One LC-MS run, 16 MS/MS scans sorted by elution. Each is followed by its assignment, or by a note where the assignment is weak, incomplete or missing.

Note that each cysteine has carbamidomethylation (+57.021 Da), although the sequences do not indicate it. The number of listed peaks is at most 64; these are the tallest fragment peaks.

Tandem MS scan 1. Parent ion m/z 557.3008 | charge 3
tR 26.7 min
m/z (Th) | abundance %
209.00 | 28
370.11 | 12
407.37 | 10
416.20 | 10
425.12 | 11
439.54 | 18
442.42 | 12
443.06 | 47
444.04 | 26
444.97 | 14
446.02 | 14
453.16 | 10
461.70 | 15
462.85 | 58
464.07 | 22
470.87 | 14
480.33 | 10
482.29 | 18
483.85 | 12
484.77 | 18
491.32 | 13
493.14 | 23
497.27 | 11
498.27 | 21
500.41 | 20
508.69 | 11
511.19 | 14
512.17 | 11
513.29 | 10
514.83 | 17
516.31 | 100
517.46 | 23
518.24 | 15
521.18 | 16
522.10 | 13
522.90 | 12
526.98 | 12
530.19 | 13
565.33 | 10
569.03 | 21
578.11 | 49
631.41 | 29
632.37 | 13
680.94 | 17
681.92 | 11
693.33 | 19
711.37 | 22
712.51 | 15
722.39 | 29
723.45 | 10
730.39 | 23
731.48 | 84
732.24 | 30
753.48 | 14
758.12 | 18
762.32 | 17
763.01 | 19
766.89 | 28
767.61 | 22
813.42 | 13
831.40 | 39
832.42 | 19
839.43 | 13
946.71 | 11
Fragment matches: -
Best hit: unknown
Measured neutral mass: 1668.881 Da

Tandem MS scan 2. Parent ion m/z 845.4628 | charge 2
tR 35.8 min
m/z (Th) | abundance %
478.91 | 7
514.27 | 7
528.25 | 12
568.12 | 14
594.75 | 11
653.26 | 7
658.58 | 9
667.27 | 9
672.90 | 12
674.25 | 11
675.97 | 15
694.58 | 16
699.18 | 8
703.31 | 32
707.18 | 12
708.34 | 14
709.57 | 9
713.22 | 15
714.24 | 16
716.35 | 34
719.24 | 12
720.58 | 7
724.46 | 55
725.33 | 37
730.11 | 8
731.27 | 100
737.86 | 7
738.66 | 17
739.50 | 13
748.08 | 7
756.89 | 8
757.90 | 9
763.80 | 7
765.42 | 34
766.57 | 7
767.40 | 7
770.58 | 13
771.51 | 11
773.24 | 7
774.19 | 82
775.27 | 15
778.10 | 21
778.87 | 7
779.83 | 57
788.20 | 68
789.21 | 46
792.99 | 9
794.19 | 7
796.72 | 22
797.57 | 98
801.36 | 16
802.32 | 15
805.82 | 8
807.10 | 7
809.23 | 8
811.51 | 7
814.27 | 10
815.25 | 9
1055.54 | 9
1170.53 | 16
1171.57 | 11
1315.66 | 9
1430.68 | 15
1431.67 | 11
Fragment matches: -
Best hit: no peptide assigned
Measured neutral mass: 1688.911 Da

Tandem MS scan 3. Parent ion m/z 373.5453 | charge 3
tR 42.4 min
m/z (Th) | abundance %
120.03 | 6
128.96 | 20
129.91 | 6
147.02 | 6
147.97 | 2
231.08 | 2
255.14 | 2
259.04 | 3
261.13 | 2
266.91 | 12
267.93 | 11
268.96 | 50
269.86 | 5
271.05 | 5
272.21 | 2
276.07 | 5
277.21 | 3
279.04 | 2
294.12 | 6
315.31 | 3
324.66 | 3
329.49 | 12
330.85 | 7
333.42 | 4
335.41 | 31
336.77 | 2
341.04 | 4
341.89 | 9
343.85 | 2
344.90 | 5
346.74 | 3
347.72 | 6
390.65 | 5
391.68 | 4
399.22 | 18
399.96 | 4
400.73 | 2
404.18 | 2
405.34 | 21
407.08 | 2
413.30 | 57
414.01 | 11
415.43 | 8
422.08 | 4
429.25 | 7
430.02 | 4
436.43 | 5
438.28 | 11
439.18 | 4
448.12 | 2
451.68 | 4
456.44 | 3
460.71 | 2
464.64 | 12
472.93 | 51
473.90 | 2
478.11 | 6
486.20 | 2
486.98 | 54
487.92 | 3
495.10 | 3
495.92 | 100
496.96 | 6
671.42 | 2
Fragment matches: y1 at 147.02, y2 at 294.12, y7+++ at 335.41, b7++ at 486.98, y1-H2O at 128.96, b6++ or y3-H2O at 413.30, immonium F at 120.03
Best hit: DRIRFHFK - 0.90
Precursor error: -0.4 ppm | Cleavages seen: 3 of 7 | Measured neutral mass: 1117.614 Da | Order not shown by the fragments: R2-H6

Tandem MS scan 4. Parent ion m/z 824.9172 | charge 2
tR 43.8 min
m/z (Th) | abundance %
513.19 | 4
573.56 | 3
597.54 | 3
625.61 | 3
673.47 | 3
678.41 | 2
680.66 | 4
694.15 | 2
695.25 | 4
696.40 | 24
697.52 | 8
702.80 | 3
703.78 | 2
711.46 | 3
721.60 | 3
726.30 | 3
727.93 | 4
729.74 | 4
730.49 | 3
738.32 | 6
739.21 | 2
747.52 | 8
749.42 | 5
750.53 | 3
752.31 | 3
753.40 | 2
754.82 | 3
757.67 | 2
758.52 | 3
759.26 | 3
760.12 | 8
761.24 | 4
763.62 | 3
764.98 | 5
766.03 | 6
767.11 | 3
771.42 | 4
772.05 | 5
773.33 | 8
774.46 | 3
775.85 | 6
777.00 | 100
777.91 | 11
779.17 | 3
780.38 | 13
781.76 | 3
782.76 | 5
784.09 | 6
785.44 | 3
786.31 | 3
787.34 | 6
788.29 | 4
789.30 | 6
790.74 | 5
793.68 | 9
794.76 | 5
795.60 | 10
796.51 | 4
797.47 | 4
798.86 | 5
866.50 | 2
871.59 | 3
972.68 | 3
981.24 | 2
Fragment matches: -
Best hit: no confident match
Measured neutral mass: 1647.820 Da

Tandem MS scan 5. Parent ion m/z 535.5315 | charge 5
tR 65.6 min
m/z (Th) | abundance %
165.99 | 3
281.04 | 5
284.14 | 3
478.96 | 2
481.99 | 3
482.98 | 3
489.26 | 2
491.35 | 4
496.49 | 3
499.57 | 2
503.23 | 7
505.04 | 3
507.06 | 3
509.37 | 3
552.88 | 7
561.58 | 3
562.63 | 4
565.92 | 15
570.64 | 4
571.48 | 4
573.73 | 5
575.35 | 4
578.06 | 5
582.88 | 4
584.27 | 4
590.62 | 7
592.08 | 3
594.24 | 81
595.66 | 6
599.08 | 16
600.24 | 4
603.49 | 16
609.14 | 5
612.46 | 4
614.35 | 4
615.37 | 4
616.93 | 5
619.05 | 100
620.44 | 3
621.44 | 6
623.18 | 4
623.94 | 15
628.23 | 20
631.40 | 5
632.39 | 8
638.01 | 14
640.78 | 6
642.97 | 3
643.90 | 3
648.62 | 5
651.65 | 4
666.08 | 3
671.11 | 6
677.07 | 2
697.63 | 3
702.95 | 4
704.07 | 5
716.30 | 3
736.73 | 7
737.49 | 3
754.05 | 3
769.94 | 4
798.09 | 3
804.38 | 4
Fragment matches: y1 at 165.99
Best hit: DSVILHPKKKIIALKAQRQLQVF - 0.65
Measured neutral mass: 2672.621 Da

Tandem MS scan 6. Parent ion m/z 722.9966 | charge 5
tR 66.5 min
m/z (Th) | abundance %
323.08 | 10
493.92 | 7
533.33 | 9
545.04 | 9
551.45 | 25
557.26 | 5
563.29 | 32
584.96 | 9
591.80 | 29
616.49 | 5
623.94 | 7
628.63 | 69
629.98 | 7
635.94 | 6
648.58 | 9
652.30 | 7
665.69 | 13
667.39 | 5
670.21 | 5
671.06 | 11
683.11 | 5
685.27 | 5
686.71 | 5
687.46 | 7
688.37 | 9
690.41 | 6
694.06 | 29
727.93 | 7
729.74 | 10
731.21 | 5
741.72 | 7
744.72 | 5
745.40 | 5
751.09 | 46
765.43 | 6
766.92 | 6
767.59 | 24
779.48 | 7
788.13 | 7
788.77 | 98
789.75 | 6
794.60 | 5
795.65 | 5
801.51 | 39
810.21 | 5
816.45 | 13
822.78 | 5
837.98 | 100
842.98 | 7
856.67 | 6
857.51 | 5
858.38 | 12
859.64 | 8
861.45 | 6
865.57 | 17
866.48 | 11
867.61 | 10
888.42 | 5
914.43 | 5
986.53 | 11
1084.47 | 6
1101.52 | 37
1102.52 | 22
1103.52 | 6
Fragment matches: y7 at 801.51, b9 at 1101.52, b9++ at 551.45, b3-H2O at 323.08, b8 or y17++ at 986.53, b9 iso1 at 1102.52
Best hit: DKPNKKKFDPRVWIHEGEKTM[Oxidation]TKRVLTALE - 0.60
Measured neutral mass: 3609.947 Da

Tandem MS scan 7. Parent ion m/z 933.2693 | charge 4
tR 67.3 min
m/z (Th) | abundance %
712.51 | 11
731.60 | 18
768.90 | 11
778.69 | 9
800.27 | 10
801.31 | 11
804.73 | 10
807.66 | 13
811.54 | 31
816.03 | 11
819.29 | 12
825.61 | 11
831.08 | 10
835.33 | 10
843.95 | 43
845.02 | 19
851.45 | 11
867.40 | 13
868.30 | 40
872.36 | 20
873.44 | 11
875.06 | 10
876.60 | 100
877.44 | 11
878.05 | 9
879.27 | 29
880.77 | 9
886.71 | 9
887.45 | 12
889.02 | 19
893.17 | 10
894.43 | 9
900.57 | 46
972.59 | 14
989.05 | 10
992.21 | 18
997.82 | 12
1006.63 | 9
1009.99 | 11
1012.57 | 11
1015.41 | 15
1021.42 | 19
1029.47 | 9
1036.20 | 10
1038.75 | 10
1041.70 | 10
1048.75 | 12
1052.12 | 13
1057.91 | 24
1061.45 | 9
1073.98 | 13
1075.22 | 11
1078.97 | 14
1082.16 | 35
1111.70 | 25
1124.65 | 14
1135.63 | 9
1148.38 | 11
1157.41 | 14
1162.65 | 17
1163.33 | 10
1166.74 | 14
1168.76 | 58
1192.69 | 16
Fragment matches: y18++ at 1057.91
Best hit: DIQEPDRQGVMFSLVRAVIARKIMTPELYKII - 0.80
Measured neutral mass: 3729.048 Da

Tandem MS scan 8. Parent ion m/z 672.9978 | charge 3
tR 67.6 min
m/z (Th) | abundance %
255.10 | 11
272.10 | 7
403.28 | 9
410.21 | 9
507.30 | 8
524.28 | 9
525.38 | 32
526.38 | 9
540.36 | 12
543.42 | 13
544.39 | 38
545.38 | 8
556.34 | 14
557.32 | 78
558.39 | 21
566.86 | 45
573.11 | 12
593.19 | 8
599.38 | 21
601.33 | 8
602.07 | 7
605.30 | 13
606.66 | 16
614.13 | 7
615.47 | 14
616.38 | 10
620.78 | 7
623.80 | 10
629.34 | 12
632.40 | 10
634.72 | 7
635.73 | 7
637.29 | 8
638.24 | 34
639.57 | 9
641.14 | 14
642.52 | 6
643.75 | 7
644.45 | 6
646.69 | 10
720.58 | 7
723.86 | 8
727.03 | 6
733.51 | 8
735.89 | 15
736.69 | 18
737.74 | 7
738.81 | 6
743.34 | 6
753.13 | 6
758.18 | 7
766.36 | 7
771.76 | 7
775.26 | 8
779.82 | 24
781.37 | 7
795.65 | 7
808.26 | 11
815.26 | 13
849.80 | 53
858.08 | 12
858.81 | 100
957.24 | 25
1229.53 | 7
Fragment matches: y18+++ at 634.72, b8++ at 525.38, b13++ at 735.89, b14++ at 779.82, b15++ at 815.26, b16++ at 858.81, b17+++ at 605.30, b18+++ at 638.24, b16-H2O++ or b16-NH3++ at 849.80
Best hit: DFKRMQQDPPAGVSASPVS - 0.45; alternatively DRACETM[Oxidation]KTLRHPCII - 0.05
Measured neutral mass: 2015.972 Da

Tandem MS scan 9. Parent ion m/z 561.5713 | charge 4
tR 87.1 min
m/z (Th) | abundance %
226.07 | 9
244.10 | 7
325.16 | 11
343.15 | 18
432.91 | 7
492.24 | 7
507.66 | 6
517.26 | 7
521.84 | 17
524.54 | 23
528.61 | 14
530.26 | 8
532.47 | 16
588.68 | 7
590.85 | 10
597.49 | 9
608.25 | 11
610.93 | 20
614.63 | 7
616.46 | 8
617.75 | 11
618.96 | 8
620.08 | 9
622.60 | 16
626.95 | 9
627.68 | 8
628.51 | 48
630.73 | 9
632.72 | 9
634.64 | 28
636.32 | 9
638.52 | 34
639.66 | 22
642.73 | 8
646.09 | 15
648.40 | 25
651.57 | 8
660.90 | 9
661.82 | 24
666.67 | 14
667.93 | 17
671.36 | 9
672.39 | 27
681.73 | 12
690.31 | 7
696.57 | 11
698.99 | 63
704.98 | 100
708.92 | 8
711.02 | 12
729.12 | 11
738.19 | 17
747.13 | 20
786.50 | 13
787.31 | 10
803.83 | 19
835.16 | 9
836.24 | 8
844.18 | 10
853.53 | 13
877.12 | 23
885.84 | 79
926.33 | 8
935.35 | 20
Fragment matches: y11++ at 696.57, y12++ at 747.13, y13++ at 803.83, b2 at 244.10, b3 at 343.15, b6 at 638.52, b18+++ at 704.98, b2-H2O at 226.07, b3-H2O at 325.16
Best hit: DKVPVVLTIKMNKHYFPTI - 0.90
Precursor error: +0.6 ppm | Cleavages seen: 6 of 18 | Measured neutral mass: 2242.256 Da | Order not shown by the fragments: D1-K2, P4-V6, I9-T18

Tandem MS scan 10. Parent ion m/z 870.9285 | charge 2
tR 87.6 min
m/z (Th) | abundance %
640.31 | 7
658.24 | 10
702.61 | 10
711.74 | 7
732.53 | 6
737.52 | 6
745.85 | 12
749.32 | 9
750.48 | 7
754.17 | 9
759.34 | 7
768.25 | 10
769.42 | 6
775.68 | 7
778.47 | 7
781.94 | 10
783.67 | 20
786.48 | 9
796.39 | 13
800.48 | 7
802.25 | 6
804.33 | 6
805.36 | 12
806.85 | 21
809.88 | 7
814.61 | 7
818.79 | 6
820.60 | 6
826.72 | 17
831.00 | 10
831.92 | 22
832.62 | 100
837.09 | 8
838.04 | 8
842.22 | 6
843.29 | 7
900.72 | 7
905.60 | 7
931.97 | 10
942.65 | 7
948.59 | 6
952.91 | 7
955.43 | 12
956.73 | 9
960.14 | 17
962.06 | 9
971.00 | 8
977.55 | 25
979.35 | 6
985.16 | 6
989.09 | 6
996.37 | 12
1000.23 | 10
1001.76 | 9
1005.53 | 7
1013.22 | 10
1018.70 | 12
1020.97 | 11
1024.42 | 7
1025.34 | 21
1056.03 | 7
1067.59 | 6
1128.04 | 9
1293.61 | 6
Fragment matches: y8 at 955.43, b5 at 658.24, b6 at 786.48, b10 at 1293.61, b5-H2O at 640.31
Best hit: [Acetyl]-MNEKLQSYEKQLTS - 0.45
Measured neutral mass: 1739.842 Da

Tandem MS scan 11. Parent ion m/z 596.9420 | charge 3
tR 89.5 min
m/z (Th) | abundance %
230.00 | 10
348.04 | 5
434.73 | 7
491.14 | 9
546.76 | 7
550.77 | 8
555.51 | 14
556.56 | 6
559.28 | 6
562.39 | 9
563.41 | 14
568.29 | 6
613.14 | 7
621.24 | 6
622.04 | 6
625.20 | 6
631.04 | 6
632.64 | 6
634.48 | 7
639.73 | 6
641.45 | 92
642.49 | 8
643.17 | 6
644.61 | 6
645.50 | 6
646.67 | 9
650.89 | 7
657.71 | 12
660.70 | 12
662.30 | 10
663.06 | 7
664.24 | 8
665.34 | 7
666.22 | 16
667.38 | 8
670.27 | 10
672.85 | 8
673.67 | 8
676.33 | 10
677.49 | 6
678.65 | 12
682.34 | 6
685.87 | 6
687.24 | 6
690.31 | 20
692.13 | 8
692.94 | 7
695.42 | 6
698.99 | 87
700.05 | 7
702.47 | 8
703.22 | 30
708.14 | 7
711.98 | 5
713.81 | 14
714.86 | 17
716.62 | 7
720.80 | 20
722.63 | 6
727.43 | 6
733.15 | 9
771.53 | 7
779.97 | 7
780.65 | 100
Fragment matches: y5 at 682.34, y9++ at 555.51, y11++ at 641.45, y12++ at 698.99, y13++ at 780.65, b2 at 230.00, b12++ at 676.33, b6-H2O at 662.30, b4-NH3 or y8++ at 491.14
Best hit: DNYDGDQLGELMKKY - 0.98
Precursor error: +0.3 ppm | Cleavages seen: 6 of 14 | Measured neutral mass: 1787.804 Da | Order not shown by the fragments: D1-N2, G5-D6, Q7-E10, L11-M12, K13-Y15

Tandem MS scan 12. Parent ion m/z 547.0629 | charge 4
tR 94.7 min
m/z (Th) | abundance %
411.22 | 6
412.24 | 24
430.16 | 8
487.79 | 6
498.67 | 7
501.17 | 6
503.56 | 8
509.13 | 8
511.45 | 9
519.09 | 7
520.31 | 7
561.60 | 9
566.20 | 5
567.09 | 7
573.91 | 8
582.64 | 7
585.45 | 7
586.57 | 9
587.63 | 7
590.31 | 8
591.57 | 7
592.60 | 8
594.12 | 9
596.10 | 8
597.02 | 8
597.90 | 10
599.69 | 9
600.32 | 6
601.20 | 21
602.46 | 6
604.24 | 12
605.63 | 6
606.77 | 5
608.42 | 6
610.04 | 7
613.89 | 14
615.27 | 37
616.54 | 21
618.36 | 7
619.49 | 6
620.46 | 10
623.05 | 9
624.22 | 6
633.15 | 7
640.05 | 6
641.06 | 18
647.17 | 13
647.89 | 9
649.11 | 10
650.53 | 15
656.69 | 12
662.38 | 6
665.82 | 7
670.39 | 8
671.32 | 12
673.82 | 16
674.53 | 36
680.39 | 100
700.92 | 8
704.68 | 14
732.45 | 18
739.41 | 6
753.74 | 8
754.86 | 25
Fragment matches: y6 at 616.54, b6 at 656.69, b17+++ or b11++ at 615.27
Best hit: ASRQRGKVKAFPKDDASKPV - 0.45; alternatively DAVSGQKIRKHKGHAGVVNAL - 0.10
Measured neutral mass: 2184.222 Da

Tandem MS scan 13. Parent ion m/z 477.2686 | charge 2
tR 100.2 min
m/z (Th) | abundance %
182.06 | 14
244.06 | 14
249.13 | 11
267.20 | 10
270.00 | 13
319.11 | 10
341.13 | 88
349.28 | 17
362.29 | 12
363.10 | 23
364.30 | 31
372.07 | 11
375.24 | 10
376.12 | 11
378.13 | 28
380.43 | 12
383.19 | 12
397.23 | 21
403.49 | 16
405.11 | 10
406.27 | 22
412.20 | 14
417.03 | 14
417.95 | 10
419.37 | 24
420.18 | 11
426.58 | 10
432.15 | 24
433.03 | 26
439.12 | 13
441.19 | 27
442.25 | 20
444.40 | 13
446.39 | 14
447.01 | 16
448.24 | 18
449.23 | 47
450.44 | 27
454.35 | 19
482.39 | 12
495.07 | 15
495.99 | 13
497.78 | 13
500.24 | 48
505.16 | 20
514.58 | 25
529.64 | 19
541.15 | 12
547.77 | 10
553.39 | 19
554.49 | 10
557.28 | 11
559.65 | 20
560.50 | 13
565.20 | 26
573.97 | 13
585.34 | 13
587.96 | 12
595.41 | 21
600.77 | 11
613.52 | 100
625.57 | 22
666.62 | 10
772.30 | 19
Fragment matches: y2 at 244.06, y3 at 341.13, y4 at 454.35, y5 at 553.39, y6 at 666.62, b5 at 500.24, b6 at 613.52, b4-H2O at 383.19, b5-H2O at 482.39, b6-H2O at 595.41
Best hit: DATLVLPPQ - 0.98
Precursor error: -0.3 ppm | Cleavages seen: 5 of 8 | Measured neutral mass: 952.523 Da | Order not shown by the fragments: D1-T3, P8-Q9

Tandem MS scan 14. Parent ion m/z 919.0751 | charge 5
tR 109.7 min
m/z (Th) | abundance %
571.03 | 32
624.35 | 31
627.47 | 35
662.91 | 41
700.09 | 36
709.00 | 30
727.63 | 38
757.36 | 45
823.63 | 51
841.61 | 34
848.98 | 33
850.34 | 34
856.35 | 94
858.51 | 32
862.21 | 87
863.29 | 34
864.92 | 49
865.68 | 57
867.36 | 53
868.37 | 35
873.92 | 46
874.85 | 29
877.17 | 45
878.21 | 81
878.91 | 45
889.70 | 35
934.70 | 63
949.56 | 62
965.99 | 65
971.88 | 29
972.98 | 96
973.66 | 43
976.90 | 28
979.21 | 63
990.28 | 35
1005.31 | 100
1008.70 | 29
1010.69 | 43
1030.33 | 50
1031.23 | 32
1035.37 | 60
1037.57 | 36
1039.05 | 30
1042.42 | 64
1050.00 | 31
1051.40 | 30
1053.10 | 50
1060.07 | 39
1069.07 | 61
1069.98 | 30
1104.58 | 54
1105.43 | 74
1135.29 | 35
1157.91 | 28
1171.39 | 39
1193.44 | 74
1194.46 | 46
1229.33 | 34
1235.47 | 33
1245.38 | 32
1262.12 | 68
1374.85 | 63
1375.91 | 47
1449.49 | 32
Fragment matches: y5 at 624.35, y7 at 867.36, y8 at 1030.33, y9 at 1193.44, y11 at 1449.49, y22++ at 1374.85, y24+++ at 1008.70, y7 iso1 at 868.37, y8 iso1 at 1031.23, y9 iso1 at 1194.46
Best hit: DPSKPKRLTVFVAEKFPEWQAQYVALLQKYYNESENKF - 0.90
Precursor error: -4.3 ppm | Cleavages seen: 7 of 37 | Measured neutral mass: 4590.339 Da | Order not shown by the fragments: D1-E14, K15-F16, P17-L27, Q28-K29, N32-E33, S34-F38

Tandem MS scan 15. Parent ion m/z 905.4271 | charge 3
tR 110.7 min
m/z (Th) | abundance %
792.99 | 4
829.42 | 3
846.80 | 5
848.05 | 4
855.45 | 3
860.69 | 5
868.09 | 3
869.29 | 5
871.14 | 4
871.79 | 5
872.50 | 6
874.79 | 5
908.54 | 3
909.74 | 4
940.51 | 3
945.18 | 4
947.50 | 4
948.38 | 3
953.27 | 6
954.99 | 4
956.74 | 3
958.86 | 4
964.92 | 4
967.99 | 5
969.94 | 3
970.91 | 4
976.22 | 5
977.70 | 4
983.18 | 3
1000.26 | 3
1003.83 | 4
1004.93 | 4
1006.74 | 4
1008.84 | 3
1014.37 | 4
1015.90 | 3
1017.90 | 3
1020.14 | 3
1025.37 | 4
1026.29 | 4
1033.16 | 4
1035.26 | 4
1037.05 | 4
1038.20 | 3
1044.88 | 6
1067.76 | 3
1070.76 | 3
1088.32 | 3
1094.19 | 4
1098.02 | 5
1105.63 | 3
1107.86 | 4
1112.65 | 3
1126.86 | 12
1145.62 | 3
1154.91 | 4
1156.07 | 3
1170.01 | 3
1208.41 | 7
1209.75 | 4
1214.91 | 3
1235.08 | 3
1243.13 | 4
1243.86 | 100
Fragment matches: -
Best hit: unassigned
Measured neutral mass: 2713.259 Da

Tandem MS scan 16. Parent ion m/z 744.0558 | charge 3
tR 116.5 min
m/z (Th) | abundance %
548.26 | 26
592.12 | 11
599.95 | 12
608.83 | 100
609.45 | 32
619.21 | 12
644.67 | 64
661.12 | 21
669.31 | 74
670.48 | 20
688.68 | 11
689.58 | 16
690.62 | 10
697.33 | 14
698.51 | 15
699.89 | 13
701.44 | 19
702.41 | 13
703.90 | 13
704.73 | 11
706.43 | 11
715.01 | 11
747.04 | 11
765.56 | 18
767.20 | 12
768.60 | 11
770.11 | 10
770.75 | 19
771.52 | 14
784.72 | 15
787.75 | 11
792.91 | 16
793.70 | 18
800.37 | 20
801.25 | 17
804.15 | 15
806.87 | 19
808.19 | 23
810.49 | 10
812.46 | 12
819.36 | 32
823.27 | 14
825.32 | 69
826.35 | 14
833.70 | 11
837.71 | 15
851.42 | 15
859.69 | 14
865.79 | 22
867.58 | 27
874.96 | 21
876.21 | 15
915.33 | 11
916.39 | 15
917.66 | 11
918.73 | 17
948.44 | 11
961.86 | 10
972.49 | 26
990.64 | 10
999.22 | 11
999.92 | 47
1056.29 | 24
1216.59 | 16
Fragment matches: y13++ at 765.56, b7 at 701.44, b9 at 915.33, b13++ at 697.33, b14++ at 747.04, b16++ at 867.58, b18++ at 999.92, b19++ at 1056.29
Best hit: DTTAKAIDVDSFEVIKTYLT - 0.85
Precursor error: +1.8 ppm | Cleavages seen: 7 of 19 | Measured neutral mass: 2229.146 Da | Order not shown by the fragments: D1-I7, D8-V9, D10-E13, I15-K16, T17-Y18

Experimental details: The sample was obtained from Schizosaccharomyces pombe OY26. Cells lysed in RIPA with protease inhibitors, short in-gel run on 4-12% Bis-Tris gel, reduction/alkylation, in-gel digestion (AspN or GluC, 16 h), C18 StageTip desalting; nanoLC C18 110 min gradient, Orbitrap Elite, top-20 CID in ion trap. Experimental condition: strain: oy26; material: whole cell lysate; extract: in-gel digest with AspN. The digestion used Asp-N. The peptide ions were fragmented by CID; the mass spectrometer was LTQ Orbitrap Elite. MS2 resolution: low (0.5 m/z tolerance).